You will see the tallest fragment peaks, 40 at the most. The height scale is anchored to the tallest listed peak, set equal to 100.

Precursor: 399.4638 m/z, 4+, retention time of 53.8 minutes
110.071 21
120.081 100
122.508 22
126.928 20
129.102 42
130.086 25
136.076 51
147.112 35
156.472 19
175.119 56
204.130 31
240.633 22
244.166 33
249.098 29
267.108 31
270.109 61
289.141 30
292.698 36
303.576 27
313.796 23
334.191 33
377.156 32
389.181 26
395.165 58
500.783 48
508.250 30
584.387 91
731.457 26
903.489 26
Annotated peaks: 175.119 (y1+), 584.387 (y5+), 292.698 (y5++), 731.457 (y6+), 500.783 (y9++), 334.191 (y9+++), 267.108 (b2+), 395.165 (b3+), 508.250 (b4+), 249.098 (b2-H2O+), 377.156 (b3-H2O+), 289.141 (b5-H2O++), 270.109 (internal PGD), 110.071 (Imm-H), 120.081 (Imm-F)
Matches:
1) EHQISPGDFPALKR: 0.99
Precursor mass error: -0.2 ppm
Backbone bonds with an ion: 7 of 13
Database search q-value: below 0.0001
Protein match: EH domain containing 3 (EHD3, A5D7E1)
Residues: 345-358
Observed mass: 1593.826 Da
Residues the ladder does not order: E1-H2, P6-D8, P10-K13

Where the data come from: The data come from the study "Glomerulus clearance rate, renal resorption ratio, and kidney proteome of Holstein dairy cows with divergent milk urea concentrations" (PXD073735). The sample comes from Bos taurus. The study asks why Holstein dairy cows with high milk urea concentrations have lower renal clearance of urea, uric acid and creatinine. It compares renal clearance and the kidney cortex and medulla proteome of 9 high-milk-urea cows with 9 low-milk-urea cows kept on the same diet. Digestion: trypsin. Note that the instrument was Q Exactive HF.